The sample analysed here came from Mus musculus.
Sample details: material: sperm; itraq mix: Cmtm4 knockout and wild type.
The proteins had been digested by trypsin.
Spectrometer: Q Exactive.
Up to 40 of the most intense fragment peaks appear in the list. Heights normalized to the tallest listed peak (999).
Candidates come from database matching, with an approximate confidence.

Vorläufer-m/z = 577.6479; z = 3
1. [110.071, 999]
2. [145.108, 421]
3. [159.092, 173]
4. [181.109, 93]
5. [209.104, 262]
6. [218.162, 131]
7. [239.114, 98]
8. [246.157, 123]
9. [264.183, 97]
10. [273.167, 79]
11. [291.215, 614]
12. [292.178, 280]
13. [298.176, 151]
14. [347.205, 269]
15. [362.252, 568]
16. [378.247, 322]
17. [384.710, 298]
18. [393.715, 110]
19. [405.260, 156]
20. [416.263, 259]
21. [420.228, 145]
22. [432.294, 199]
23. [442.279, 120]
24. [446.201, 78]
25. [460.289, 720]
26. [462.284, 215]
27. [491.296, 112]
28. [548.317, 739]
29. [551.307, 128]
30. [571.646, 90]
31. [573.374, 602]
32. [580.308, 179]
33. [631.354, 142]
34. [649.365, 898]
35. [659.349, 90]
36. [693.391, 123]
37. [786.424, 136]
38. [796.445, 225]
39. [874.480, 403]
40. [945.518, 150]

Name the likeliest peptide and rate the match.
[+144.1021]-TTIIWDAHTGEAK[+144.1021]
Confidence in the match: confident, 99%
Not ruled out: nothing close

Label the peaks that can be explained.
- 110.071: H immonium
- 145.108: intact tag
- 159.092: W immonium
- 181.109: internal AH-CO
- 209.104: internal AH
- 218.162: a1+
- 239.114: internal HT
- 246.157: b1+
- 291.215: y1+
- 347.205: b2+
- 362.252: y2+
- 384.710: y6-H2O++
- 393.715: y6++
- 420.228: y7-H2O++
- 432.294: a3+
- 442.279: b3-H2O+
- 460.289: b3+
- 491.296: y3+
- 548.317: y4+
- 571.646: precursor-H2O+++
- 573.374: b4+
- 631.354: y5-H2O+
- 649.365: y5+
- 786.424: y6+
- 874.480: b6+
- 945.518: b7+

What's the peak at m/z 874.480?
The peak at m/z 874.480 is b6+: the first 6 residues (TTIIWD), charge 1+.

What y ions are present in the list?
y1, y2, y3, y4, y5 and y6.

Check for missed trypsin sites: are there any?
None were missed.

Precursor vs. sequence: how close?
Compared with the calculated m/z (577.6487), the error amounts to -1.4 ppm.